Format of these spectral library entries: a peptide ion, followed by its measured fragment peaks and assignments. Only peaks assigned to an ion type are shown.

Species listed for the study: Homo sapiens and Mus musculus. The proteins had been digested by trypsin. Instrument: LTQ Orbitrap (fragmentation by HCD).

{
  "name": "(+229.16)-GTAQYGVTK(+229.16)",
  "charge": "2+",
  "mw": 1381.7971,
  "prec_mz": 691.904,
  "peak_list": [[230.170, 100, "intact tag"], [287.191, 16, "b_1"], [360.244, 14, "a_2"], [376.275, 31, "y_1"], [388.239, 24, "b_2"], [431.281, 15, "a_3"], [459.276, 28, "b_3"], [477.323, 35, "y_2"], [559.339, 17, "a_4"], [576.390, 10, "y_3"], [587.334, 52, "b_4"], [633.412, 29, "y_4"], [682.899, 6, "precursor-H2O 2+"], [722.402, 16, "a_5"], [750.396, 21, "b_5"], [796.475, 26, "y_5"], [807.418, 42, "b_6"], [878.492, 20, "a_7"], [906.486, 17, "b_7"], [907.504, 5, "y_6-NH3"], [924.534, 7, "y_6"], [995.570, 8, "y_7"], [1007.533, 10, "b_8"]]
}
Est. probability: 0.99

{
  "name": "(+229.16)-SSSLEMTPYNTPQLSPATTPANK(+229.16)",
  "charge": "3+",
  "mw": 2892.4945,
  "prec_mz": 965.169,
  "peak_list": [[169.097, 11, "internal PA"], [185.092, 8, "internal SP"], [198.123, 9, "internal PQ-CO"], [216.097, 10, "internal NT"], [226.118, 51, "internal PQ"], [230.170, 68, "intact tag"], [233.128, 18, "internal PY-CO"], [261.123, 10, "internal PY"], [317.202, 8, "b_1"], [339.202, 11, "internal PQL"], [375.166, 17, "internal PYN"], [376.275, 34, "y_1"], [404.233, 7, "b_2"], [426.234, 7, "internal PQLS"], [476.213, 7, "internal TPYN"], [490.318, 18, "y_2"], [491.265, 21, "b_3"], [561.354, 9, "y_3"], [576.354, 12, "a_4"], [604.349, 24, "b_4"], [658.407, 100, "y_4"], [705.396, 14, "a_5"], [733.391, 95, "b_5"], [759.454, 19, "y_5"], [836.436, 8, "a_6"], [860.501, 10, "y_6"], [864.431, 57, "b_6"], [947.468, 18, "b_7-H2O"], [1028.590, 36, "y_8"], [1115.624, 11, "y_9"], [1225.592, 8, "b_9"], [1339.633, 8, "b_10"]]
}
Est. probability: 0.99

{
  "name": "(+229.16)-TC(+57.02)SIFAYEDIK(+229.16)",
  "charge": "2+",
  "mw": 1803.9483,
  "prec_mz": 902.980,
  "peak_list": [[120.081, 8, "imm F"], [136.075, 8, "imm Y"], [230.170, 100, "intact tag"], [303.222, 6, "a_1"], [331.217, 12, "b_1"], [376.275, 39, "y_1"], [463.253, 7, "a_2"], [489.359, 40, "y_2"], [491.248, 16, "b_2"], [550.285, 19, "a_3"], [578.280, 36, "b_3"], [604.386, 8, "y_3"], [663.368, 23, "a_4"], [673.352, 5, "b_4-H2O"], [691.363, 28, "b_4"], [733.427, 7, "y_4"], [810.436, 9, "a_5"], [838.430, 27, "b_5"], [881.475, 5, "a_6"], [896.490, 9, "y_5"], [909.467, 24, "b_6"], [967.527, 9, "y_6"], [1072.530, 8, "b_7"], [1114.595, 9, "y_7"], [1201.574, 5, "b_8"], [1316.598, 17, "b_9"]]
}
Est. probability: 0.99